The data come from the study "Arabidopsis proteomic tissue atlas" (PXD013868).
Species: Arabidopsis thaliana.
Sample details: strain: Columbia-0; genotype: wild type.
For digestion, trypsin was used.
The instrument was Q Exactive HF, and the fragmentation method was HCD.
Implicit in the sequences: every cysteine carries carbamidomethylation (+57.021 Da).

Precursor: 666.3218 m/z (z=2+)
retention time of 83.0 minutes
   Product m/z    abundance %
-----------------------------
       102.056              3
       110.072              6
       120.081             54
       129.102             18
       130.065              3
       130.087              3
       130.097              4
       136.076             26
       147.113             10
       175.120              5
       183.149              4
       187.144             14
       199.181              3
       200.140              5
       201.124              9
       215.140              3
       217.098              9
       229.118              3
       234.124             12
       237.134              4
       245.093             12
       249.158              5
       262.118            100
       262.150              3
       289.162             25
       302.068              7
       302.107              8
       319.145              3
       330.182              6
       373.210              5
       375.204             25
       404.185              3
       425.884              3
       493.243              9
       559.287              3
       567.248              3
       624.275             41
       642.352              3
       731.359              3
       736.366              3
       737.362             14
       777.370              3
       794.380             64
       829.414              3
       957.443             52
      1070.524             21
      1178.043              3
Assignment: FNLYGLGYDNR
Est. probability: 0.99
Modified residues: none
Calculated monoisotopic mass: 1330.6306 Da
Share of listed intensity explained: 73%
Observed mass: 1330.629 Da
Order taken from the database: F1-N2
Labelled peaks:
| m/z | ion |
|---|---|
| 120.081 | immonium F |
| 136.076 | immonium Y |
| 175.120 | y1+ |
| 234.124 | a2+ |
| 245.093 | b2-NH3+ |
| 262.118 | b2+ |
| 289.162 | y2+ |
| 375.204 | b3+ |
| 404.185 | y3+ |
| 567.248 | y4+ |
| 624.275 | y5+ |
| 737.362 | y6+ |
| 794.380 | y7+ |
| 957.443 | y8+ |
| 1070.524 | y9+ |